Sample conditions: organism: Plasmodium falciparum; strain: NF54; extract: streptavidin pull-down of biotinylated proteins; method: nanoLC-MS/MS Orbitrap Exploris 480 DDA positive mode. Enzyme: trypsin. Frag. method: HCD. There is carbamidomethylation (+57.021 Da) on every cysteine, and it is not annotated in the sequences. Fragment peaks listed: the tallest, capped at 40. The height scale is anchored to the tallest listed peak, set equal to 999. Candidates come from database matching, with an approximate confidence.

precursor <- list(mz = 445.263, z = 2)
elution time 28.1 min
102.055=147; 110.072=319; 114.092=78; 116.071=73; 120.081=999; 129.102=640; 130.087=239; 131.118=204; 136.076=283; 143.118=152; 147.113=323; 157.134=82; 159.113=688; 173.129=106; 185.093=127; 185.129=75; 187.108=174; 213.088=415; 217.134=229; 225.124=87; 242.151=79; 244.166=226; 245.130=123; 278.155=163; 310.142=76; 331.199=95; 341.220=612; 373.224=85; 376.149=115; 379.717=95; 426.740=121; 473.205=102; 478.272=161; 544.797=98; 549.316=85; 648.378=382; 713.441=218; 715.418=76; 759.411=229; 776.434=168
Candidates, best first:
- IQGLSLMK (firm)
Chemical formula: C39H72N10O11S; Monoisotopic mass: 888.5103 Da; Intensity explained: 29%; Bond coverage: 5 of 7; Order not fixed by the main ion series: G3-L4, S5-L6
Fragment assignments: 129.102 -> y1-18, 130.087 -> y1-17, 147.113 -> y1, 225.124 -> b2-17, 242.151 -> b2, 278.155 -> y2, 379.717 -> y7-18^2, 478.272 -> y4, 648.378 -> y6, 759.411 -> y7-17, 776.434 -> y7